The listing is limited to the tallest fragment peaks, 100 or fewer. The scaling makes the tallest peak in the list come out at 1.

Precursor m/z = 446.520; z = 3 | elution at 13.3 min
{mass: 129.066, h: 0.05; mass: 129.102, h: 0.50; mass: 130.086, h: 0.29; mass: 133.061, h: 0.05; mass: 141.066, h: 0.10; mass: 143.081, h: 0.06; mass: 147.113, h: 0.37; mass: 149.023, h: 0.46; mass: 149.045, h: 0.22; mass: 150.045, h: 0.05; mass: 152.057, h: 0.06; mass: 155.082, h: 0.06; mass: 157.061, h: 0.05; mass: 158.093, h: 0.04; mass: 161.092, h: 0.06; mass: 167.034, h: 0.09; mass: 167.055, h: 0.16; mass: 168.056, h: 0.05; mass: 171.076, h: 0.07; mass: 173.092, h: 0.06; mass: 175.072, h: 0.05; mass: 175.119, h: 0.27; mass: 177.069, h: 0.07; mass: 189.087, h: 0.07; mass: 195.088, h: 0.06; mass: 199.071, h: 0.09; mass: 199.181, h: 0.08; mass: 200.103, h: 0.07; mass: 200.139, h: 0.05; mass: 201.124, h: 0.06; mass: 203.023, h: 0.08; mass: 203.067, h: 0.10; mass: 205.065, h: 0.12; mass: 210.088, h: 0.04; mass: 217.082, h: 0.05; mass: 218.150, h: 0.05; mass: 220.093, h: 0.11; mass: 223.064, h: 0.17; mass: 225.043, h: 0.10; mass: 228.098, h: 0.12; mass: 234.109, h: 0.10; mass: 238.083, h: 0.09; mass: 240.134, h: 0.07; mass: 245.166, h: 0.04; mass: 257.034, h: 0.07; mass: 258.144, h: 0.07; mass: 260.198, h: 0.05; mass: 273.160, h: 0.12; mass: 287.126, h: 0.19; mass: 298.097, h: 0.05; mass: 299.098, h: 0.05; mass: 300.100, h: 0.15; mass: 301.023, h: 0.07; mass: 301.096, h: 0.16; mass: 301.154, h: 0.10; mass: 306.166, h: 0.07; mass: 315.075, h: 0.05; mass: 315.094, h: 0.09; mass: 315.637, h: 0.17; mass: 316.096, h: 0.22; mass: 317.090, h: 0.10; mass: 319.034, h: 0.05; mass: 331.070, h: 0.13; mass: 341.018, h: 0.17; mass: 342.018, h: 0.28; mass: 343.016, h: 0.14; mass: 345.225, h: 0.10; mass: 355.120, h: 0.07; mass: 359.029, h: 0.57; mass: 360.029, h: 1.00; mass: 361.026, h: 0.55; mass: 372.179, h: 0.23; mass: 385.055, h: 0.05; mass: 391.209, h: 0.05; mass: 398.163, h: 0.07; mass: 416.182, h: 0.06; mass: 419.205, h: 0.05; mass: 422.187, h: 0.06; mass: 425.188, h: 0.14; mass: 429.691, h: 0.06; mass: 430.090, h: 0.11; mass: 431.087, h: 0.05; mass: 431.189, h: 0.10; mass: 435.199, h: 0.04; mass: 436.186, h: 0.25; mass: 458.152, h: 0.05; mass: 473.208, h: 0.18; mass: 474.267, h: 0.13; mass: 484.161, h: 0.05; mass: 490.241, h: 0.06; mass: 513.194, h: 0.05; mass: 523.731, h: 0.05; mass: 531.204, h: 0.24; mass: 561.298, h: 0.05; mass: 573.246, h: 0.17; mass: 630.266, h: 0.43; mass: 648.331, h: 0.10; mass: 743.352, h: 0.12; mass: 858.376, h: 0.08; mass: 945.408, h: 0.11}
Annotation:
ion	m/z
y1-H2O	129.102
y1-NH3	130.086
b2-CH4SO	141.066
y1	147.113
a2	177.069
b2	205.065
b3-CH4SO	228.098
y2-H2O	258.144
y4^2	287.126
y5^2	315.637
GHC(cam) internal	355.120
y6^2	372.179
precursor-CH4SO^3	425.188
y7^2	429.691
y3	436.186
y8^2	473.208
GHC(cam)E internal	484.161
y9^2	523.731
b6-CH4SO	531.204
y4	573.246
y5	630.266
y6	743.352
y7	858.376
y8	945.408
Best match: M(ox)GSTSDLGHC(cam)EK, probability 99%
Mods: oxidation on M1 and carbamidomethylation on C10; Theoretical neutral mass: 1336.5388 Da; Cleavages seen: 9 of 11; Species: Homo sapiens

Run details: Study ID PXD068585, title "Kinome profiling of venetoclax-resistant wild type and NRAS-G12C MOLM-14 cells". Material from Homo sapiens was analysed. Experimental condition: strain: MOLM-14; material: cells; genotype: NRAS G12C; extract: multiplexed kinase inhibitor bead enrichment. Proteolysis was carried out with trypsin. Data were collected with HCD fragmentation on Q Exactive HF.